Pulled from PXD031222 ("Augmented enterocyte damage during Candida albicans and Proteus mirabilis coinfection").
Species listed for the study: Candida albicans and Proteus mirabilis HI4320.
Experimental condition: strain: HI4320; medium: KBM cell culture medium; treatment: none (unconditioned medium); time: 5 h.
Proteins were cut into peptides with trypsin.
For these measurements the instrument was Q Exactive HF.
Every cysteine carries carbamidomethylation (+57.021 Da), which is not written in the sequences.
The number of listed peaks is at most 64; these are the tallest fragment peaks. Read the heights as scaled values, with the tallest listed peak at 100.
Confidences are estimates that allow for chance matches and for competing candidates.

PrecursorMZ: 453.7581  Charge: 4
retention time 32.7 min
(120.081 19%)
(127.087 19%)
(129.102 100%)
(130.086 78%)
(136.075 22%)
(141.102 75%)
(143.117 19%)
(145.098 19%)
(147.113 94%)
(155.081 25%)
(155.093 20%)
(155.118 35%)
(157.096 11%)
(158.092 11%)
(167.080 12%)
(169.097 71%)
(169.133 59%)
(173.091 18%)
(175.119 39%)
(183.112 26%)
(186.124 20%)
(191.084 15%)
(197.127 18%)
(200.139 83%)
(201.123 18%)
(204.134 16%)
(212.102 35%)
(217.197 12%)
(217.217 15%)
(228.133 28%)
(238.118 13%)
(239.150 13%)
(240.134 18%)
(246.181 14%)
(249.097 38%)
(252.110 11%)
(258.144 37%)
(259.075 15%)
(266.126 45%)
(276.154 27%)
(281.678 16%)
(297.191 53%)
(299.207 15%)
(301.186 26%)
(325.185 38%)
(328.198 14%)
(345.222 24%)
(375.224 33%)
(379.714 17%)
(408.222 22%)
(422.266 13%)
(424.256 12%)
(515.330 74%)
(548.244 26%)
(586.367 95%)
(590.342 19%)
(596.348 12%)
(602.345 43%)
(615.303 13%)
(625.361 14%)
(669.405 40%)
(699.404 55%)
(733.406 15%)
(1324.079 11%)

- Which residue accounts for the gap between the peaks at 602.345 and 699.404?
  That is a gap of 97.059, so it matches proline (P) (residue mass 97.053).

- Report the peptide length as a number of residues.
  It has 17 residues.

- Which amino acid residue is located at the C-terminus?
  It is lysine (K).

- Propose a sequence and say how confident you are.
  HQKPVPALNQPGGIVEK
ID confidence: confident
Could also be: nothing close

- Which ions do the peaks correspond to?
  129.102,y1-H2O
130.086,y1-NH3
147.113,y1
212.102,internal-PGG
228.133,internal-GGI
249.097,b2-NH3
258.144,y2-H2O
266.126,b2
276.154,y2
325.185,internal-PGGI
375.224,y3
379.714,b7++
424.256,internal-PGGIV
590.342,b5
602.345,y6
699.404,y7